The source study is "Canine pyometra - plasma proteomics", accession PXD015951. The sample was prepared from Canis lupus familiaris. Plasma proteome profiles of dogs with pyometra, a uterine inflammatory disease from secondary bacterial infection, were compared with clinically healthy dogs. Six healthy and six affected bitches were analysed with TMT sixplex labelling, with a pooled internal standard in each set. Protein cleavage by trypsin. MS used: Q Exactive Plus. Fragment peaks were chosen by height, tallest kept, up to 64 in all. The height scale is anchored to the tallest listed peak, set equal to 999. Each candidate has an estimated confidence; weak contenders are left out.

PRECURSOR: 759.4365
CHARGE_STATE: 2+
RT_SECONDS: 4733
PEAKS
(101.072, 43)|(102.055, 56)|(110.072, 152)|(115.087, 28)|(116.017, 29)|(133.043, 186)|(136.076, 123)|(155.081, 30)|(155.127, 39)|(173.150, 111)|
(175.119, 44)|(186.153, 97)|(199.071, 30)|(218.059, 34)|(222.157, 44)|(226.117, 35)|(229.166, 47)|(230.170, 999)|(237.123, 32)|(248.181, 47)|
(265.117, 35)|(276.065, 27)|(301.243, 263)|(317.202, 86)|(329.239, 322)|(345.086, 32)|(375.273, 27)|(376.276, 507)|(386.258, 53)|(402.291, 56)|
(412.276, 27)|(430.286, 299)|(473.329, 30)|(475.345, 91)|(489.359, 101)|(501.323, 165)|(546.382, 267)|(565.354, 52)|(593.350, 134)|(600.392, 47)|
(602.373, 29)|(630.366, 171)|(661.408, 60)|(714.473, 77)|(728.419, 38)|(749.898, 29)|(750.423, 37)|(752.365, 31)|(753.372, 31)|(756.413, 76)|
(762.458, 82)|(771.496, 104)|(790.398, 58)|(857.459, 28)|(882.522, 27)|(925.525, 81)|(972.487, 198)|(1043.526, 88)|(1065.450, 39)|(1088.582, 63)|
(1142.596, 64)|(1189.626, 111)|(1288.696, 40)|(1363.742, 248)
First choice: [TMT6plex]-SIYYADTVK[TMT6plex], probability 99%
Calculated monoisotopic mass: 1516.8543 Da; Mass error: +2.7 ppm; Bond coverage: 6 of 8; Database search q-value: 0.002; Source protein: Ig-like domain-containing protein (A0A8P0SUR8); Order taken from the database: A5-T7
Ions assigned: 136.076 immonium Y, 230.170 cleaved tag, 317.202 b1, 376.276 y1, 402.291 a2, 412.276 b2-H2O, 430.286 b2, 475.345 y2, 565.354 a3, 593.350 b3, 728.419 a4, 750.423 precursor-H2O 2+, 756.413 b4, 762.458 y5, 925.525 y6, 1043.526 b7, 1088.582 y7, 1142.596 b8